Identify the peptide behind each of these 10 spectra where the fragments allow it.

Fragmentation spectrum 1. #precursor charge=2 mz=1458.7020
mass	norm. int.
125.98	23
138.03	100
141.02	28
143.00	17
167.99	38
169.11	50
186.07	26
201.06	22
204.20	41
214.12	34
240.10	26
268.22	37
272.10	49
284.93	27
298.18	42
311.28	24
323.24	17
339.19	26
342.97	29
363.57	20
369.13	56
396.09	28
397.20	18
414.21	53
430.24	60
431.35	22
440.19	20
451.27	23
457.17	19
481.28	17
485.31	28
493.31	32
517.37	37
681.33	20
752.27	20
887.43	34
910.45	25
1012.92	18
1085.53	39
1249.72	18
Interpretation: not identified

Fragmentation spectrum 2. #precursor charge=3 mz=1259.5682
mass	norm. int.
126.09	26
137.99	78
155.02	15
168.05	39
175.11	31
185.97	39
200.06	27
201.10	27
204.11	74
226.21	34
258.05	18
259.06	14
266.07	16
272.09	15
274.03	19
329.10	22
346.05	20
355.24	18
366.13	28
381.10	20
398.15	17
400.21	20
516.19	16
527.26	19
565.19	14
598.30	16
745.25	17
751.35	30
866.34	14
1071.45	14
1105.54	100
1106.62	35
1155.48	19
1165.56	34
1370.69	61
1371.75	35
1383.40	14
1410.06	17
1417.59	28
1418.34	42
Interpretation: unknown

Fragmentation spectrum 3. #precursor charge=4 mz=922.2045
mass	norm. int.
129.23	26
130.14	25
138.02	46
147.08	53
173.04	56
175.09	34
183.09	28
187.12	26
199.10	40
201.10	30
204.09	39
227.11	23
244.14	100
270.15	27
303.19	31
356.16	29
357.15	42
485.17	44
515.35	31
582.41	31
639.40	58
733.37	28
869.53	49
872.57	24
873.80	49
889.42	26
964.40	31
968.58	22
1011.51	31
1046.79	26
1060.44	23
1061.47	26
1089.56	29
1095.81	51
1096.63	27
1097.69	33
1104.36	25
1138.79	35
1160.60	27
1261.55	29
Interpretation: unknown

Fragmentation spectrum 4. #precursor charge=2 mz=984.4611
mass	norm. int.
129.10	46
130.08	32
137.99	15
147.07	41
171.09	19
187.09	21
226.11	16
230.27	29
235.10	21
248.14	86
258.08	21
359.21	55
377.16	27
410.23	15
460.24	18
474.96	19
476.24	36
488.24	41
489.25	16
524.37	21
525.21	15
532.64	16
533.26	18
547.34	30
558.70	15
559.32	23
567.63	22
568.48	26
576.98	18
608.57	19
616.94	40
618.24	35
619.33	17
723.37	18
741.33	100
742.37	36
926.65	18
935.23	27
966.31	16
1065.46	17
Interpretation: not identified

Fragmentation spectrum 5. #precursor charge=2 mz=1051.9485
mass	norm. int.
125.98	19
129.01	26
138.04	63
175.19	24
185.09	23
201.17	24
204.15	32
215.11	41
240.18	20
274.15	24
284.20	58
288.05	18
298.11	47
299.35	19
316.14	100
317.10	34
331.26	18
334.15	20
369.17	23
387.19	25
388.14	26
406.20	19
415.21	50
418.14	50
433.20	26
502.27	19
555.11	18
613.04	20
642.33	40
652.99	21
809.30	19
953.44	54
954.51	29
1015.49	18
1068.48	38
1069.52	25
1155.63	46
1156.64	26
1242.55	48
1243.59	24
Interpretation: no confident match

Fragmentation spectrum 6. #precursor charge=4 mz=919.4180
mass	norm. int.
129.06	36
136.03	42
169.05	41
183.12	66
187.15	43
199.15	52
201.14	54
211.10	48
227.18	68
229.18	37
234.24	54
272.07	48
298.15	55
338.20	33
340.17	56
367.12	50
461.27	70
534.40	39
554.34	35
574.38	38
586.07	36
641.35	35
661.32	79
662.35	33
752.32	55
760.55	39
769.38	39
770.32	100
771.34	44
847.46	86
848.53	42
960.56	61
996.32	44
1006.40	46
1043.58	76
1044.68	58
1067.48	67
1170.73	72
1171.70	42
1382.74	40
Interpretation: none found

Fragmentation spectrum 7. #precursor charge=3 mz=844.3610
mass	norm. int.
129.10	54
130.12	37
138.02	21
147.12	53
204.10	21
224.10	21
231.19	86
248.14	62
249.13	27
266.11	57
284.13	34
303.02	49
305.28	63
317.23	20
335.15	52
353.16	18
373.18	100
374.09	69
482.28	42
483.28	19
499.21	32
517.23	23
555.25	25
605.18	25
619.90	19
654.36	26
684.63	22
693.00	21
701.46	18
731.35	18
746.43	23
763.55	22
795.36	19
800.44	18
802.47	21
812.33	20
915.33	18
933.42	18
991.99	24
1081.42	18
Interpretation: unassigned

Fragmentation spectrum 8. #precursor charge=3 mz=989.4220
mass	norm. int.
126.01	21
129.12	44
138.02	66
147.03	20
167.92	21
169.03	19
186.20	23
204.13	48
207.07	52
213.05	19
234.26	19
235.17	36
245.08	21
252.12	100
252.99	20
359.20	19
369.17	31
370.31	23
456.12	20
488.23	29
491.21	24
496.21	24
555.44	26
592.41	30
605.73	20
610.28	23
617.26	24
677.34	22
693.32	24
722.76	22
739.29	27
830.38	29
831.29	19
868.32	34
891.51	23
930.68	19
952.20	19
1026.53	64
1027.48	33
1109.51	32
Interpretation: no peptide assigned

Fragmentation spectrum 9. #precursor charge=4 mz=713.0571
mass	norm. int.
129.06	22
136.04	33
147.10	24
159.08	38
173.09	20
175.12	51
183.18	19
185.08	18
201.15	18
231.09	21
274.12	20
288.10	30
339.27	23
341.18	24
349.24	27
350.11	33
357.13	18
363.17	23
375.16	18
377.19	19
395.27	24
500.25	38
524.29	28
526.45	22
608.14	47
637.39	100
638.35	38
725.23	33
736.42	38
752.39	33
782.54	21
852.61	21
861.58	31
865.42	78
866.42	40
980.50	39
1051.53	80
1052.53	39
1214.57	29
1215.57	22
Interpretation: SSMASSPISS[Phospho]ISADSFYADIDHHTSR
Match confidence: 25%
Close rivals: SSMASSPIS[Phospho]SISADSFYADIDHHTSR (25%); SSMASSPISSIS[Phospho]ADSFYADIDHHTSR (20%); SSMASS[Phospho]PISSISADSFYADIDHHTSR (20%)
Annotation (first sequence):
immonium Y 136.04
a2 147.10
y1 or b2 175.12
b3-H2O 288.10
a4 349.24
y3 363.17
b4 377.19
y4 500.25
y9²⁺ 526.45
y5 637.39
y5 13C 638.35
y6 752.39
y13²⁺ 782.54
y15-H2O²⁺ 852.61
y15²⁺ 861.58
y7 865.42
y7 13C 866.42
y8 980.50
y9 1051.53
y9 13C 1052.53
y10 1214.57

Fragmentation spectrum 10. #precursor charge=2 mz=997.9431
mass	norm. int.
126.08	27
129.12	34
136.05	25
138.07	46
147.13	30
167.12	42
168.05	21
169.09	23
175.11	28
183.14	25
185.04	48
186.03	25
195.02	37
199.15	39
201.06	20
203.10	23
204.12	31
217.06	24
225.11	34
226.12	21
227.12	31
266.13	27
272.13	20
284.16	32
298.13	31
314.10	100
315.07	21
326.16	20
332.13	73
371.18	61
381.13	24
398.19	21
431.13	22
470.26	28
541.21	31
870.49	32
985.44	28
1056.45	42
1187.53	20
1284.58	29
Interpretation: DSEVLS[Phospho]PMADESLAVSHK
Match confidence: 99%
Cleavages seen: 13 of 17
Annotation:
y1-H2O 129.12
y1 147.13
a2 175.11
b2-H2O 185.04
b2 203.10
y2-H2O 266.13
y2 284.16
b3-H2O 314.10
b3 332.13
y3 371.18
b4 431.13
y4 470.26
y5 541.21
y8 870.49
y9 985.44
y10 1056.45
y11 1187.53
y12 1284.58

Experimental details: Sample origin: Mus musculus. Instrument | Orbitrap Fusion Lumos. MS2 resolution: low (0.5 m/z tolerance).